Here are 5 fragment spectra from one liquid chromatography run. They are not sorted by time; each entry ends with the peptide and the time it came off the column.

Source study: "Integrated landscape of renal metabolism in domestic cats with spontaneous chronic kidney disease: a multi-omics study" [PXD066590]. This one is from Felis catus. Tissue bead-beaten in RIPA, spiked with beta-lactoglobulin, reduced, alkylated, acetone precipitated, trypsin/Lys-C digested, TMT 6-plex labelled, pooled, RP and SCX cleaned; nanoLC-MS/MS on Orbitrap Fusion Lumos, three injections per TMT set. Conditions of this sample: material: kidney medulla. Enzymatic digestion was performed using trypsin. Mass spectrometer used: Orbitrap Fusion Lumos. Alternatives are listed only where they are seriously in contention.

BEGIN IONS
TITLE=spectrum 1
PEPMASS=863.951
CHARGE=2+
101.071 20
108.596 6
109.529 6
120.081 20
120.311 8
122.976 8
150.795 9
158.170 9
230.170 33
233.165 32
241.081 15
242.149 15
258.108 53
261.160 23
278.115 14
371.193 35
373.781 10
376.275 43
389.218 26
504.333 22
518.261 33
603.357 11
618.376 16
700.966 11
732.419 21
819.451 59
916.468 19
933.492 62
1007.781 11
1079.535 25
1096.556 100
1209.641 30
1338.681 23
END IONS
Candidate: FLQEIYNSNNQK[TMT6plex]
Estimated confidence: 99%
Ion assignments:
101.071 → imm(Q)
120.081 → imm(F)
230.170 → tag ion
233.165 → a2
242.149 → internal LQ
258.108 → internal QE
261.160 → b2
278.115 → internal YN
371.193 → internal LQE
376.275 → y1
389.218 → b3
504.333 → y2
518.261 → b4
618.376 → y3
732.419 → y4
819.451 → y5
916.468 → y6-NH3
933.492 → y6
1079.535 → y7-NH3
1096.556 → y7
1209.641 → y8
1338.681 → y9
RT (min): 55.8

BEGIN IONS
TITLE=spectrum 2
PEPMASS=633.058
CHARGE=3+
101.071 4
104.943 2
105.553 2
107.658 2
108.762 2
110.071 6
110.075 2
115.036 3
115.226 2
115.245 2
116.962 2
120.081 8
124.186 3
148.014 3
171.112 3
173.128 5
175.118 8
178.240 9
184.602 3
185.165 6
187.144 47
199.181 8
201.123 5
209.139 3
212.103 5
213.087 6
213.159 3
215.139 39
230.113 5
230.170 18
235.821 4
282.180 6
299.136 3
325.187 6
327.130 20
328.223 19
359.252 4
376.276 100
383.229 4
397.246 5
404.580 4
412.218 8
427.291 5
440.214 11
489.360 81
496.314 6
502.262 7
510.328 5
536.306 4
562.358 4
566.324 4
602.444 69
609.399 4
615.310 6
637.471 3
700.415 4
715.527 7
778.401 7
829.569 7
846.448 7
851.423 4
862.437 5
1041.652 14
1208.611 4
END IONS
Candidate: TIIVSIQTPDNILIK[TMT6plex]
Estimated confidence: 99%
Ion assignments:
101.071 → imm(Q)
173.128 → internal SI-CO
185.165 → internal IV-CO
187.144 → a2
201.123 → internal SI
212.103 → internal QT-H2O
213.087 → internal PD
213.159 → internal IV
215.139 → b2
230.113 → internal QT
230.170 → tag ion
327.130 → internal PDN
328.223 → b3
359.252 → y1-NH3
376.276 → y1
427.291 → b4
440.214 → internal PDNI
489.360 → y2
496.314 → b5-H2O
602.444 → y3
609.399 → b6-H2O
715.527 → y4
829.569 → y5
1041.652 → y7
RT (min): 141.4

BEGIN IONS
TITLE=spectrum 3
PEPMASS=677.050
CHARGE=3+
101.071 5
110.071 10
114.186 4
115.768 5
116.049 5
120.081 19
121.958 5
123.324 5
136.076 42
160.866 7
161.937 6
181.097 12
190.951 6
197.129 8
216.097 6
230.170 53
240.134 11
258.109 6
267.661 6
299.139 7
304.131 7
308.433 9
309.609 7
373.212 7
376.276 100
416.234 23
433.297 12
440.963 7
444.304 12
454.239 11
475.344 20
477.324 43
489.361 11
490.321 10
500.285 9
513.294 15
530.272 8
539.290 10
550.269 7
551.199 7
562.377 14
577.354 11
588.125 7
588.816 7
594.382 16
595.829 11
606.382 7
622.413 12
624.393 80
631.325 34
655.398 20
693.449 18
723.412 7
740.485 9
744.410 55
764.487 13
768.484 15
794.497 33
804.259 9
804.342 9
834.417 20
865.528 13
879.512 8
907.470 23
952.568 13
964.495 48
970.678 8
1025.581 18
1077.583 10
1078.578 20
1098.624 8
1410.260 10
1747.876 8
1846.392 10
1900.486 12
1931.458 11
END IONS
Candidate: [TMT6plex]-AN[Deamidated]NTLYGLSAGIFTK[TMT6plex]
Estimated confidence: 95%
Ion assignments:
120.081 → imm(F)
136.076 → imm(Y)
216.097 → internal NT
230.170 → tag ion
376.276 → y1
416.234 → b2
477.324 → y2
530.272 → b3
606.382 → y3-H2O
624.393 → y3
631.325 → b4
744.410 → b5
794.497 → y5
865.528 → y6
907.470 → b6
952.568 → y7
964.495 → b7
1077.583 → b8
RT (min): 148.9

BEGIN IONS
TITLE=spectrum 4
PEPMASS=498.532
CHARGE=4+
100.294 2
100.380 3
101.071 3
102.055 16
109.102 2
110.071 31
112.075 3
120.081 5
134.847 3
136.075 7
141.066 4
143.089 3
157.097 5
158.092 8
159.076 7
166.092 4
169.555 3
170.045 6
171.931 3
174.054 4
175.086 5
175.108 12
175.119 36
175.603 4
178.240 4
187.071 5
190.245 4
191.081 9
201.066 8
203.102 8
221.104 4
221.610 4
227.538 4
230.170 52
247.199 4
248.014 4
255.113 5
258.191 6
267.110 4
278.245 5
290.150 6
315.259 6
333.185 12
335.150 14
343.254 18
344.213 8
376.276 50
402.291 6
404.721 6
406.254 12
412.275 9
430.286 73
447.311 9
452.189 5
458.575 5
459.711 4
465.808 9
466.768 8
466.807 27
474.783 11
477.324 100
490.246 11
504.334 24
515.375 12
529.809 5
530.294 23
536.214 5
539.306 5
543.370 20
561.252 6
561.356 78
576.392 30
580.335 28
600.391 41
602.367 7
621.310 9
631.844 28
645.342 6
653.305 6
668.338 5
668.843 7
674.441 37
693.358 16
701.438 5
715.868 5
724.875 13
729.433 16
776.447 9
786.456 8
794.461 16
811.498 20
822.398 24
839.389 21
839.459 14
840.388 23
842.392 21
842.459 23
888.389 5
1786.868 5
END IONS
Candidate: [TMT6plex]-LSIGEGQQ[Deamidated]HHLGGAK[TMT6plex]
Estimated confidence: 85%
Lower-ranked matches: [TMT6plex]-LSIGEGQ[Deamidated]QHHLGGAK[TMT6plex] (15%)
Same sequence; the site is what is uncertain.
Ion assignments, taking the likeliest candidate:
101.071 → imm(Q)
102.055 → imm(E)
110.071 → imm(H)
159.076 → internal GE-CO
187.071 → internal GE
230.170 → tag ion
267.110 → internal Q[Deamidated]H
315.259 → a1
343.254 → b1
376.276 → y1
402.291 → a2
406.254 → y6^2
412.275 → b2-H2O
430.286 → b2
447.311 → y2
452.189 → internal GQQ[Deamidated]H
474.783 → y7^2
504.334 → y3
515.375 → a3
539.306 → y8^2
543.370 → b3
561.356 → y4
600.391 → b4
631.844 → y10^2
674.441 → y5
701.438 → a5
715.868 → y12-H2O^2
724.875 → y12^2
729.433 → b5
786.456 → b6
811.498 → y6
RT (min): 29.6

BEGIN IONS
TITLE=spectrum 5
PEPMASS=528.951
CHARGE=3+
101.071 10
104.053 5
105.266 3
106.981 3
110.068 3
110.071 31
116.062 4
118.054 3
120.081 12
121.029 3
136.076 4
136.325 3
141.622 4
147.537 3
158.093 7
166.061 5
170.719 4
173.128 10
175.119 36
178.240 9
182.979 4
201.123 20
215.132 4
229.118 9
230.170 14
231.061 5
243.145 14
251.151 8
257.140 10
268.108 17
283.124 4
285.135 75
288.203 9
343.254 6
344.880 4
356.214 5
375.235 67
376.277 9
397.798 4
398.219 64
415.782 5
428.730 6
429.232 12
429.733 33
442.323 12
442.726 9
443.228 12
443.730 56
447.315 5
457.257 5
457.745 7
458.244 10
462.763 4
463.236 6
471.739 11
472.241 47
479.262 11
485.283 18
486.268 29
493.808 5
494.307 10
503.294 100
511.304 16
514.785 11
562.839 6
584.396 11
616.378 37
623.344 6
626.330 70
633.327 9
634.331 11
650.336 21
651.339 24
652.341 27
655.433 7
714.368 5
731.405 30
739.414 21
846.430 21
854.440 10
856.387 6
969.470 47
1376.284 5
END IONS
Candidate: FHLLDIDDLQSIR
Estimated confidence: 99%
Ion assignments:
101.071 → imm(Q)
110.071 → imm(H)
120.081 → imm(F)
158.093 → y1-NH3
173.128 → internal SI-CO
175.119 → y1
201.123 → internal SI
229.118 → internal LD
231.061 → internal DD
243.145 → y4-H2O^2
251.151 → internal HL
257.140 → a2
285.135 → b2
288.203 → y2
375.235 → y3
398.219 → b3
479.262 → internal HLLD
485.283 → y4-H2O
486.268 → y4-NH3
503.294 → y4
511.304 → b4
616.378 → y5
626.330 → b5
731.405 → y6
739.414 → b6
846.430 → y7
854.440 → b7
969.470 → b8
RT (min): 129.8